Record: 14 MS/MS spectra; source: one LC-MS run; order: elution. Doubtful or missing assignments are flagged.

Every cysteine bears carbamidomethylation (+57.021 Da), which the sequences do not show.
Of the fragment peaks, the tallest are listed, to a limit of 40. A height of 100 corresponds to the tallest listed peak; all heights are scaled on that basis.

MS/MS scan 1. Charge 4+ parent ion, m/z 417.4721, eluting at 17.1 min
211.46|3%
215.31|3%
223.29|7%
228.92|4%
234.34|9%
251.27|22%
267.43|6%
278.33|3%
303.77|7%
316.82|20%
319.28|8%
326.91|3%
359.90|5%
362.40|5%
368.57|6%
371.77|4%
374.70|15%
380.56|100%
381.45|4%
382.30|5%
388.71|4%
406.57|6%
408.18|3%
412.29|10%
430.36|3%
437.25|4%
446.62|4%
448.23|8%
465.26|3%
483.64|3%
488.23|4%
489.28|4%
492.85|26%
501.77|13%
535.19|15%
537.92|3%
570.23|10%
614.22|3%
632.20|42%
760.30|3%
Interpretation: unidentified

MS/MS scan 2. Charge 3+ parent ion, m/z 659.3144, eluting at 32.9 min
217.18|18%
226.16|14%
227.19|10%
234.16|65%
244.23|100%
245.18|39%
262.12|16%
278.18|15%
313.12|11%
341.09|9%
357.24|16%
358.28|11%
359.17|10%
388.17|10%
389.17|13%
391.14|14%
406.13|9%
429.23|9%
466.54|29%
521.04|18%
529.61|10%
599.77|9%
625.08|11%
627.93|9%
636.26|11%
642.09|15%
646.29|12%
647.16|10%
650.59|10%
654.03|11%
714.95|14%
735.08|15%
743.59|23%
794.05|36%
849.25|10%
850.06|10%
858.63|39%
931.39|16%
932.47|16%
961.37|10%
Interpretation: no peptide assigned

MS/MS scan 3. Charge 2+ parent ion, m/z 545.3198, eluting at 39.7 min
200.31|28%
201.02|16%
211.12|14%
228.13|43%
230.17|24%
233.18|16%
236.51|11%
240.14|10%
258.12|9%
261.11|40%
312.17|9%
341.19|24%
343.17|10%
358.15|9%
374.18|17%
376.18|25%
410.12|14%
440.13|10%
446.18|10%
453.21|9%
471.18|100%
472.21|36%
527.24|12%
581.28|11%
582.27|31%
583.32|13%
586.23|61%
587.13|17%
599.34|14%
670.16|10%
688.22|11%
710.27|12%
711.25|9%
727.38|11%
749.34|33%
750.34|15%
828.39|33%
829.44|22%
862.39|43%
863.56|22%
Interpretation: NILYPLTQK [more likely than not]
What each peak is:
200.31|28% ?
201.02|16% ?
211.12|14% b2-NH3
228.13|43% b2
230.17|24% ?
233.18|16% ?
236.51|11% ?
240.14|10% ?
258.12|9% y2-NH3
261.11|40% ?
312.17|9% ?
341.19|24% b3
343.17|10% ?
358.15|9% y3-H2O
374.18|17% ?
376.18|25% y3
410.12|14% ?
440.13|10% ?
446.18|10% ?
453.21|9% ?
471.18|100% ?
472.21|36% ?
527.24|12% ?
581.28|11% ?
582.27|31% ?
583.32|13% ?
586.23|61% y5
587.13|17% y5 iso1
599.34|14% ?
670.16|10% ?
688.22|11% ?
710.27|12% ?
711.25|9% ?
727.38|11% ?
749.34|33% y6
750.34|15% y6 iso1
828.39|33% ?
829.44|22% ?
862.39|43% y7
863.56|22% y7 iso1

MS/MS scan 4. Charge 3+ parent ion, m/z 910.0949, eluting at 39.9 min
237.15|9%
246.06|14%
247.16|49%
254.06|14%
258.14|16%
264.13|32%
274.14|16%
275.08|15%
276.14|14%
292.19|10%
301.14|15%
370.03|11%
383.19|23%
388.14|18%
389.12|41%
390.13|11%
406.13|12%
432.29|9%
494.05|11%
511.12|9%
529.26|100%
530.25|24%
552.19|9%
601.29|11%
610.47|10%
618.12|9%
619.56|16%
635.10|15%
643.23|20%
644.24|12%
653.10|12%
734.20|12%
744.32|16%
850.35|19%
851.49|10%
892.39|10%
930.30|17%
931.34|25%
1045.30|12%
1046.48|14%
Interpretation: QYNYTVVHYSVNSQDWTNPGVEK [highly likely]
Precursor error: +2.3 ppm
Explained intensity: 58%
Backbone bonds with an ion: 10 of 22
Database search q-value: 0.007
Protein: Probable polysaccharide deacetylase PdaB (pdaB, P50865)
Residues whose order the peaks leave open: Q1-Y2, Y4-V7, H8-Q14, G20-V21, E22-K23
What each peak is:
237.15|9% ?
246.06|14% ?
247.16|49% ?
254.06|14% ?
258.14|16% ?
264.13|32% a2
274.14|16% b2-H2O
275.08|15% ?
276.14|14% y2
292.19|10% b2
301.14|15% ?
370.03|11% ?
383.19|23% ?
388.14|18% b3-H2O
389.12|41% b3-NH3
390.13|11% b3-NH3 iso1
406.13|12% b3
432.29|9% y4
494.05|11% ?
511.12|9% ?
529.26|100% y5
530.25|24% y5 iso1
552.19|9% b4-NH3
601.29|11% ?
610.47|10% ?
618.12|9% ?
619.56|16% ?
635.10|15% ?
643.23|20% y6
644.24|12% ?
653.10|12% ?
734.20|12% ?
744.32|16% y7
850.35|19% b7-H2O
851.49|10% b7-H2O iso1
892.39|10% ?
930.30|17% y8
931.34|25% y16 2+
1045.30|12% y9
1046.48|14% ?

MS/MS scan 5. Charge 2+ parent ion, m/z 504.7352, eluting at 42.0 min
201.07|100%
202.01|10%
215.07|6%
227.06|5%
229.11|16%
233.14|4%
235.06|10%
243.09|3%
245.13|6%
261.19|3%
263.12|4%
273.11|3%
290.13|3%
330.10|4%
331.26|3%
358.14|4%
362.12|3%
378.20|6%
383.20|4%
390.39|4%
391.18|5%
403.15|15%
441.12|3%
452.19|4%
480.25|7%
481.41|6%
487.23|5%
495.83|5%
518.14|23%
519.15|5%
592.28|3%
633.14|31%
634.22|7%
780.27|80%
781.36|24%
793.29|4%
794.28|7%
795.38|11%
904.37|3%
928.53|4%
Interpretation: DIFDDIDR [highly likely]
Precursor error: -0.1 ppm
Explained intensity: 70%
Backbone bonds with an ion: 5 of 7
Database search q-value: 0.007
Protein: Putative lipoprotein YvcA (yvcA, O06965)
Residues whose order the peaks leave open: D1-I2, D7-R8
What each peak is:
201.07|100% a2
202.01|10% ?
215.07|6% ?
227.06|5% ?
229.11|16% b2
233.14|4% ?
235.06|10% ?
243.09|3% ?
245.13|6% ?
261.19|3% ?
263.12|4% ?
273.11|3% y2-NH3
290.13|3% y2
330.10|4% ?
331.26|3% ?
358.14|4% b3-H2O
362.12|3% ?
378.20|6% ?
383.20|4% ?
390.39|4% ?
391.18|5% ?
403.15|15% y3
441.12|3% ?
452.19|4% ?
480.25|7% ?
481.41|6% ?
487.23|5% ?
495.83|5% parent-H2O 2+
518.14|23% y4
519.15|5% y4 iso1
592.28|3% ?
633.14|31% y5
634.22|7% y5 iso1
780.27|80% y6
781.36|24% y6 iso1
793.29|4% ?
794.28|7% ?
795.38|11% ?
904.37|3% ?
928.53|4% ?

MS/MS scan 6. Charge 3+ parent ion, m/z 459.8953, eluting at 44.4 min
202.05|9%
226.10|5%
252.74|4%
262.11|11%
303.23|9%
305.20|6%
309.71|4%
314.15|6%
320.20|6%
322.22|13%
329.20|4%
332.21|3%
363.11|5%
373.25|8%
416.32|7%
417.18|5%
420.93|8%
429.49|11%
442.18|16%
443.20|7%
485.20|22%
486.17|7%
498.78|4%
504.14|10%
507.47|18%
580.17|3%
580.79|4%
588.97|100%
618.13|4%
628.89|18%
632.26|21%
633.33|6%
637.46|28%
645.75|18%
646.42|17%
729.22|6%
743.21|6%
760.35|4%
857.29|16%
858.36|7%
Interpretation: not identified

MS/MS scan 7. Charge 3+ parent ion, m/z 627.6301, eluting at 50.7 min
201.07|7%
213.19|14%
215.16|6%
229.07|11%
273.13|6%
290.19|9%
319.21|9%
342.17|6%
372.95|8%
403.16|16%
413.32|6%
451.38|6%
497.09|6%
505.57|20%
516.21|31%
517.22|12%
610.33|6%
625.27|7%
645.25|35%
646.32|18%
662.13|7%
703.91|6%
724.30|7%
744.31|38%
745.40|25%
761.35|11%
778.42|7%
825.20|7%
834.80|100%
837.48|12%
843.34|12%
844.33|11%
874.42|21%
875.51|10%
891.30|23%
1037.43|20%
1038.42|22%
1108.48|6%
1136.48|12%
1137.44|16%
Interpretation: unknown

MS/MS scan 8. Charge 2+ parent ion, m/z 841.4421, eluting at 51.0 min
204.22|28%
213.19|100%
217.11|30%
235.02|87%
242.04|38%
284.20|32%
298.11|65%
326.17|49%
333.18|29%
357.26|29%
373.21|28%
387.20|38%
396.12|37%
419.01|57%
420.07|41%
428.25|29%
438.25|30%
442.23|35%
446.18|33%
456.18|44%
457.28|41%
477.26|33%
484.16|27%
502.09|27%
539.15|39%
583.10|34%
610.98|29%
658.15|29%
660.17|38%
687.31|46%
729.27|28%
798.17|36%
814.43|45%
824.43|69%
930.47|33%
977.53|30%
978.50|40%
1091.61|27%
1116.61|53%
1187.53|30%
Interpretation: no confident match

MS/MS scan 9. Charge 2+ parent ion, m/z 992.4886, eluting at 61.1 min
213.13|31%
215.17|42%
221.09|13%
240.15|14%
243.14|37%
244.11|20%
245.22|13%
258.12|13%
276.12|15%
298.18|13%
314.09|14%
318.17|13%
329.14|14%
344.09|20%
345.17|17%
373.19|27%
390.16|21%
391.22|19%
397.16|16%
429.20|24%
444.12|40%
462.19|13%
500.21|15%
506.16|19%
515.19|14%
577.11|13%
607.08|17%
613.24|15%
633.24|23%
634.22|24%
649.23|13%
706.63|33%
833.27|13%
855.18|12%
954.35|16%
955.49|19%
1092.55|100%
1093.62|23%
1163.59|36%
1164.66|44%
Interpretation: ELFPSPDMIVTFTTEEK [highly likely]
Precursor error: +4.0 ppm
Explained intensity: 18%
Backbone bonds with an ion: 5 of 16
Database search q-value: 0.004
Protein: Arabinose metabolism transcriptional repressor (araR, P96711)
Residues whose order the peaks leave open: E1-L2, P4-I9, V10-T13, T14-E15, E16-K17
What each peak is:
213.13|31% ?
215.17|42% a2
221.09|13% ?
240.15|14% ?
243.14|37% b2
244.11|20% ?
245.22|13% ?
258.12|13% y2-H2O
276.12|15% y2
298.18|13% ?
314.09|14% ?
318.17|13% ?
329.14|14% ?
344.09|20% ?
345.17|17% ?
373.19|27% ?
390.16|21% b3
391.22|19% ?
397.16|16% ?
429.20|24% ?
444.12|40% ?
462.19|13% ?
500.21|15% ?
506.16|19% y4
515.19|14% ?
577.11|13% ?
607.08|17% ?
613.24|15% ?
633.24|23% ?
634.22|24% ?
649.23|13% ?
706.63|33% ?
833.27|13% ?
855.18|12% ?
954.35|16% y8
955.49|19% ?
1092.55|100% ?
1093.62|23% ?
1163.59|36% ?
1164.66|44% ?

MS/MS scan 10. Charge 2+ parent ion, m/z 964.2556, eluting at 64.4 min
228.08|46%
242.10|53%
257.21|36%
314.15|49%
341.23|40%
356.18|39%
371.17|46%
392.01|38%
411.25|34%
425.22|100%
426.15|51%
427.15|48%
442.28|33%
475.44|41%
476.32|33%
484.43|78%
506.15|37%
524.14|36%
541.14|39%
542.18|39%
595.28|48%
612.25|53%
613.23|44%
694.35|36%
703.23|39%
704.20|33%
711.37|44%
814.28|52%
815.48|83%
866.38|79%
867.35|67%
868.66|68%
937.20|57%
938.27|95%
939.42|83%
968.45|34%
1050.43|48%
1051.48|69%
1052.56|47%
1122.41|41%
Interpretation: no peptide assigned

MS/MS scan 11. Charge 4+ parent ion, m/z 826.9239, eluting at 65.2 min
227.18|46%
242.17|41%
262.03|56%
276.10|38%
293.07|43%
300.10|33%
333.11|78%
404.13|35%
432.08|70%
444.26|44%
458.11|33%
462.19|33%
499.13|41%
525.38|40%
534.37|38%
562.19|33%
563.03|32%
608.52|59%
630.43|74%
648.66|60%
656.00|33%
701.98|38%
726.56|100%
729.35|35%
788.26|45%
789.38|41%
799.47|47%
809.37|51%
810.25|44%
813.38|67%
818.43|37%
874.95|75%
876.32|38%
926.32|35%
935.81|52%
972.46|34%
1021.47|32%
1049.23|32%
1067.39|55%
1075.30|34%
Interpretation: no reliable match

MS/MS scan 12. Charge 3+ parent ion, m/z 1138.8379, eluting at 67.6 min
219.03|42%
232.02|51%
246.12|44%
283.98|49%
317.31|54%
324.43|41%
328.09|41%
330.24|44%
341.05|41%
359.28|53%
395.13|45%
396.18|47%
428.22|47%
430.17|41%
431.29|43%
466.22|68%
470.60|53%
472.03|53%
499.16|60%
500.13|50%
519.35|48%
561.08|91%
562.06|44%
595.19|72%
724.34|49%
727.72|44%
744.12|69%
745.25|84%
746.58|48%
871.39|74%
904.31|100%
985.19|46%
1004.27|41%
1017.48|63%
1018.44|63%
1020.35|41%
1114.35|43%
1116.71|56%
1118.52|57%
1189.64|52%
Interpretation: EMGQAFEPLDTWSVYMLTSNENFEEAYGR [highly likely]
Precursor error: +1.8 ppm
Explained intensity: 24%
Backbone bonds with an ion: 8 of 28
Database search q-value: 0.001
Protein: Putative RNA methyltransferase YpsC (ypsC, P50840)
Residues whose order the peaks leave open: E1-D10, T11-N20, E21-N22, G28-R29
What each peak is:
219.03|42% ?
232.02|51% y2
246.12|44% ?
283.98|49% ?
317.31|54% ?
324.43|41% ?
328.09|41% ?
330.24|44% ?
341.05|41% ?
359.28|53% ?
395.13|45% y3
396.18|47% ?
428.22|47% ?
430.17|41% ?
431.29|43% ?
466.22|68% y4
470.60|53% ?
472.03|53% ?
499.16|60% b5-H2O
500.13|50% ?
519.35|48% ?
561.08|91% ?
562.06|44% ?
595.19|72% y5
724.34|49% y6
727.72|44% ?
744.12|69% ?
745.25|84% ?
746.58|48% ?
871.39|74% y7
904.31|100% ?
985.19|46% ?
1004.27|41% ?
1017.48|63% ?
1018.44|63% ?
1020.35|41% ?
1114.35|43% y9
1116.71|56% ?
1118.52|57% b10
1189.64|52% ?

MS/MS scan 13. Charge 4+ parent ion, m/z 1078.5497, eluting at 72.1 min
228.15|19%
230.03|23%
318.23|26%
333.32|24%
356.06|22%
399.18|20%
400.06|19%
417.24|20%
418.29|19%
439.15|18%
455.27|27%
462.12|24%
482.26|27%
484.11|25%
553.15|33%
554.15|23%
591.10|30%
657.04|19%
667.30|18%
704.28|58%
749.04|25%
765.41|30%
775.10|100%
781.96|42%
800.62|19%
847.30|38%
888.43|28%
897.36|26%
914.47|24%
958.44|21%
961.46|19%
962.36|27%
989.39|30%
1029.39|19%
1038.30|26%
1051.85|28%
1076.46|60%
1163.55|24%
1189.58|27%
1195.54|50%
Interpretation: no peptide assigned

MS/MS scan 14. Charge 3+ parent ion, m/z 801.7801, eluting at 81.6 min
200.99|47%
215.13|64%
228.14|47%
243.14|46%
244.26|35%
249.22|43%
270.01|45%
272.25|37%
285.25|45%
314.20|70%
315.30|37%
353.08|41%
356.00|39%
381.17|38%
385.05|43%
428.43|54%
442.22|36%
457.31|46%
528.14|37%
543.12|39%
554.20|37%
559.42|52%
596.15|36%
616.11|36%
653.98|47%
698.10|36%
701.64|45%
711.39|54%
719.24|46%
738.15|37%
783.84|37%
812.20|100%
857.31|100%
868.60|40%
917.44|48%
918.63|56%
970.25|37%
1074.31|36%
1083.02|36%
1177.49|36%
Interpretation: LTVFENVAFALEVIGEQPSVIK [about even]
What each peak is:
200.99|47% ?
215.13|64% b2
228.14|47% ?
243.14|46% ?
244.26|35% ?
249.22|43% ?
270.01|45% ?
272.25|37% ?
285.25|45% ?
314.20|70% b3
315.30|37% ?
353.08|41% ?
356.00|39% ?
381.17|38% ?
385.05|43% ?
428.43|54% ?
442.22|36% ?
457.31|46% ?
528.14|37% ?
543.12|39% y5
554.20|37% ?
559.42|52% ?
596.15|36% ?
616.11|36% ?
653.98|47% ?
698.10|36% ?
701.64|45% ?
711.39|54% ?
719.24|46% ?
738.15|37% ?
783.84|37% ?
812.20|100% ?
857.31|100% y8
868.60|40% ?
917.44|48% ?
918.63|56% ?
970.25|37% ?
1074.31|36% ?
1083.02|36% ?
1177.49|36% ?

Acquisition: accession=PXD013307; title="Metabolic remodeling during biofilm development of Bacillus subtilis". The biological material was derived from Bacillus subtilis subsp. subtilis NCIB 3610 = ATCC 6051 = DSM 10. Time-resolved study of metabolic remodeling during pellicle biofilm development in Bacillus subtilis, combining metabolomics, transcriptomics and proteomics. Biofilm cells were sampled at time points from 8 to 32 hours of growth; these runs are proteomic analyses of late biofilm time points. Experimental condition: strain: NCIB 3610; material: pellicle biofilm cells; time: 32 h. The sample was digested using trypsin. Acquired with HCD fragmentation. Fragments were measured at unit resolution, so match them within 0.5 m/z.